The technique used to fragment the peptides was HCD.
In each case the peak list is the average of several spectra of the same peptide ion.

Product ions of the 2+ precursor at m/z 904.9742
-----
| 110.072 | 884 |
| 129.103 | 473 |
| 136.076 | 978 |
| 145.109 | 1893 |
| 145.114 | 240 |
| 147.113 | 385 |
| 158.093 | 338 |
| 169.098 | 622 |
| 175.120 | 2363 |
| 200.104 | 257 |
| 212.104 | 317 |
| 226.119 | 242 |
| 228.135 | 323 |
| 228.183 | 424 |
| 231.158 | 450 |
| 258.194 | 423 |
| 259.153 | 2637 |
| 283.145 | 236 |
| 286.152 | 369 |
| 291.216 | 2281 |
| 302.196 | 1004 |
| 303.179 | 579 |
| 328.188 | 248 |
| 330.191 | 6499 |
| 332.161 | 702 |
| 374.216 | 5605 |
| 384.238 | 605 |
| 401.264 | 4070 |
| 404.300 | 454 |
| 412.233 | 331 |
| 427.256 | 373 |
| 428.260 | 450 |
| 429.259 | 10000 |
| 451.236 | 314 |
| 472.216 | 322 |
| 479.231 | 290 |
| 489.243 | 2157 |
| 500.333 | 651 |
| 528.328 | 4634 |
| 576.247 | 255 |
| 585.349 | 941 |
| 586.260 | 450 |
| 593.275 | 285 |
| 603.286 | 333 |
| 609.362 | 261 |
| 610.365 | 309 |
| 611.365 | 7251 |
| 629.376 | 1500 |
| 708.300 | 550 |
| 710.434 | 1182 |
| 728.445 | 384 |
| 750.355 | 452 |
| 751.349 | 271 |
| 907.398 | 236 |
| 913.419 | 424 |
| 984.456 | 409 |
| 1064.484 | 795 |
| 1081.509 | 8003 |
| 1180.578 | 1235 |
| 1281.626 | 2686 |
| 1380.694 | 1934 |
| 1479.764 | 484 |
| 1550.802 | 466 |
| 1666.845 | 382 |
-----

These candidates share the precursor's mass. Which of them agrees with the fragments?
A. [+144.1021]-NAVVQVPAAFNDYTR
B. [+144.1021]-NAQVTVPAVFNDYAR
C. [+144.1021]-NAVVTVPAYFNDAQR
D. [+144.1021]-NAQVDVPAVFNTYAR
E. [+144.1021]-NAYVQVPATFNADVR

Choose C, [+144.1021]-NAVVTVPAYFNDAQR. The b and y ion matches total 10 for A, 5 for B, 20 for C, 5 for D and 5 for E.

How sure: 99%
Annotated peaks: {"175.120": "y1 +R", "303.179": "y2 +Q", "374.216": "y3 +A", "489.243": "y4 +D", "603.286": "y5 +N", "750.355": "y6 +F", "913.419": "y7 +Y", "984.456": "y8 +A", "1081.509": "y9 +P", "1180.578": "y10 +V", "1281.626": "y11 +T", "1380.694": "y12 +V", "1479.764": "y13 +V", "1550.802": "y14 +A", "259.153": "b1 +[+144.1021]-N", "330.191": "b2 +A", "429.259": "b3 +V", "528.328": "b4 +V", "629.376": "b5 +T", "728.445": "b6 +V", "158.093": "y1-NH3", "286.152": "y2-NH3", "472.216": "y4-NH3", "586.260": "y5-NH3", "1064.484": "y9-NH3", "412.233": "b3-NH3", "611.365": "b5-H2O", "710.434": "b6-H2O", "231.158": "a1", "302.196": "a2", "401.264": "a3", "500.333": "a4", "169.098": "internal PA", "200.104": "internal AQ", "332.161": "internal PAY", "479.231": "internal PAYF", "593.275": "internal PAYFN", "708.300": "internal PAYFND", "136.076": "imm. Y", "145.109": "cleaved tag", "751.349": "y6 isotope"}